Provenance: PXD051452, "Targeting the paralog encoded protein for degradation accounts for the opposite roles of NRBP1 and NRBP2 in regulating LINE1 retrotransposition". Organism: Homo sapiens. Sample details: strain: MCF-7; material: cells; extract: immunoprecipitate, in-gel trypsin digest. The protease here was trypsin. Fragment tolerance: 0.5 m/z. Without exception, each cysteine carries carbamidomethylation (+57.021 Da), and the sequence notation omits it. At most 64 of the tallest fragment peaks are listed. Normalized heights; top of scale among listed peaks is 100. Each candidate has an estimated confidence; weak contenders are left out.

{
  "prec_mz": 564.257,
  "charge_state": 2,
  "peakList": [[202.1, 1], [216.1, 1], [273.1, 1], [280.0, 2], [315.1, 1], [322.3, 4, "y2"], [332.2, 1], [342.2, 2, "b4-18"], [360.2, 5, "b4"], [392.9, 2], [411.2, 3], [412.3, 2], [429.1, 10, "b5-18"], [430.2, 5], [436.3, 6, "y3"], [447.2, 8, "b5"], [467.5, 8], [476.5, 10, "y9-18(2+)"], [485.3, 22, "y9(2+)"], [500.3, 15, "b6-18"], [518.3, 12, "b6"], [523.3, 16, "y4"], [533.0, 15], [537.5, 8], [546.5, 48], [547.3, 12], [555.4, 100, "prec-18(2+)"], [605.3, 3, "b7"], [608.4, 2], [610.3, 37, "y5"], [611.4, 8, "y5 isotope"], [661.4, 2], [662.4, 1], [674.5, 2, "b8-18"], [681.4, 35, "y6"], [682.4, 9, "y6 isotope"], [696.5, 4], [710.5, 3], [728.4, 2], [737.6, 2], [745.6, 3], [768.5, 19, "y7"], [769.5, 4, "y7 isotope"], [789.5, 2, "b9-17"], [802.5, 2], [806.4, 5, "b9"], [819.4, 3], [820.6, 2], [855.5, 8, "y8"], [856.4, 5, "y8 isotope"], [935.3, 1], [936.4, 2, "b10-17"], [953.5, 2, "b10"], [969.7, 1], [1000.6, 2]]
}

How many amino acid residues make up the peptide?
Residue count: 11.

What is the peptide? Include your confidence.
GTNSSASSNFR (confident, 99%)

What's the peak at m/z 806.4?
The peak at m/z 806.4 is assigned to b9, which represents the first 9 residues (GTNSSASSN), charge 1+.